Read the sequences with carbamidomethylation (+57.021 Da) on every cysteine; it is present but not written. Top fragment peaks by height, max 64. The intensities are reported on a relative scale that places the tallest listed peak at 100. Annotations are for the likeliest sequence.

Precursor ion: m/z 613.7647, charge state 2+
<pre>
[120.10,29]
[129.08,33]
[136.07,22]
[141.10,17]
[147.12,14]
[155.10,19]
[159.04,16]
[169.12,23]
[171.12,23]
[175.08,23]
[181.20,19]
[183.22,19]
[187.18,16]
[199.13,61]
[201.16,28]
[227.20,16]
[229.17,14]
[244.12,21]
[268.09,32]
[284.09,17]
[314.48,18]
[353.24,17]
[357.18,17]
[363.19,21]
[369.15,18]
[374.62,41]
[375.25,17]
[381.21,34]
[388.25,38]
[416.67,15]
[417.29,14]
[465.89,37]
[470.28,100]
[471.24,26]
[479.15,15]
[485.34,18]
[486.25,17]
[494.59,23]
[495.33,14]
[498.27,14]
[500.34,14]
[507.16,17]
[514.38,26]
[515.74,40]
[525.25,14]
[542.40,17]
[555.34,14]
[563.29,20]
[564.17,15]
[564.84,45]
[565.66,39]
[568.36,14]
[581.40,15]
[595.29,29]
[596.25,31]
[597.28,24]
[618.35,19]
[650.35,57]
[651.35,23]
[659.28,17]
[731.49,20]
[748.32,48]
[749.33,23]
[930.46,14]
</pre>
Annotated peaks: 175.08 y1, 470.28 y4, 748.32 y6, 374.62 y6^2, 563.29 y9^2, 199.13 b2, 479.15 b4, 650.35 y6-H3PO4, 930.46 y8-H3PO4, 465.89 y8-H3PO4^2, 181.20 b2-H2O, 268.09 b3-H3PO4, 381.21 b4-H3PO4, 659.28 b6-H3PO4, 171.12 a2, 564.84 precursor-H3PO4^2, 471.24 y4 isotope, 749.33 y6 isotope
Rank 1: TPS[Phospho]LPT[Phospho]PPTR
Match confidence: probable
Calculated mass: 1225.5145 Da; Mass error: +0.3 ppm; Share of listed intensity explained: 40%; Bond coverage: 5 of 9; Neutral mass: 1225.515 Da

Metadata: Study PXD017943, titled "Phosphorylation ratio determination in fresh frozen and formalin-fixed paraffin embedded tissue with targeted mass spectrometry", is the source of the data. Species sampled: Homo sapiens. Sample conditions: material: fresh frozen brain tissue; clinical group: normal brain. Note that the instrument was Orbitrap Fusion Lumos. The fragment scans are low resolution (about ±0.5 m/z).